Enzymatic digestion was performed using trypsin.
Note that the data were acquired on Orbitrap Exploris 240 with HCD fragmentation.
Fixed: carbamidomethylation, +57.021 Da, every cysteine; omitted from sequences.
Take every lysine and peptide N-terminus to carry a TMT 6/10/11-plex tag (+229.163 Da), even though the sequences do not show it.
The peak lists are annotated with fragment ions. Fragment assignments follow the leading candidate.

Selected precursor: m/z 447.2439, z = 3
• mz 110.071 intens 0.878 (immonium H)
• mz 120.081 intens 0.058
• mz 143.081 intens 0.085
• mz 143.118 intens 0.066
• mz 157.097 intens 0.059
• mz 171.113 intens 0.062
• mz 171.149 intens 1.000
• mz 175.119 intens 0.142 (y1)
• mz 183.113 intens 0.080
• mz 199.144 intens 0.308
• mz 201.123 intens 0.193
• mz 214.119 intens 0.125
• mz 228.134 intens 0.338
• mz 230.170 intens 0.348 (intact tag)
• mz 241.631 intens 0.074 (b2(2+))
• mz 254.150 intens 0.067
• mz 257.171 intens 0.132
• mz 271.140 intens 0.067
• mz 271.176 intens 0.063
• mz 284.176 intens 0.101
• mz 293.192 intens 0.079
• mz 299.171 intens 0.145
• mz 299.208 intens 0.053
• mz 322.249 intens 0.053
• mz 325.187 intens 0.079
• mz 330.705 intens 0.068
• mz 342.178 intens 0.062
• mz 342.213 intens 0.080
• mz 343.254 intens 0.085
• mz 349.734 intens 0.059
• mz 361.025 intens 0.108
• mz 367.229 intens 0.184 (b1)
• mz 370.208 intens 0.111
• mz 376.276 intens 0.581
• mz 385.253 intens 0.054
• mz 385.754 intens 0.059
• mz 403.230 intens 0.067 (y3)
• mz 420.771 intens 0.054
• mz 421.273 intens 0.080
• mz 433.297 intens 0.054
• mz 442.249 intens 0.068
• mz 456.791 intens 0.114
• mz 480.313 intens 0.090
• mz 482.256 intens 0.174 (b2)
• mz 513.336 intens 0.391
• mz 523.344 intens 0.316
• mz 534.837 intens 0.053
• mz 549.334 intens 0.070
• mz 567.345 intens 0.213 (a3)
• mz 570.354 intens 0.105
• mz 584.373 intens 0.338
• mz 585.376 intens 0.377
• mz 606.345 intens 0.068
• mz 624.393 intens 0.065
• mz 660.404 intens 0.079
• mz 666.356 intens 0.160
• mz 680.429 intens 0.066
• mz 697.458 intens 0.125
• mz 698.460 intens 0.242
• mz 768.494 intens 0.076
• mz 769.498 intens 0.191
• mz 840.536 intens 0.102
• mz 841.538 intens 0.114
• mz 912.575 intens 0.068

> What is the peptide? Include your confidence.
  HDLNDLIDR (95%)

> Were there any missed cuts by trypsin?
It has none.

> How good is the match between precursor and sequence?
The calculated m/z comes out at 447.2438, for an error of +0.3 ppm.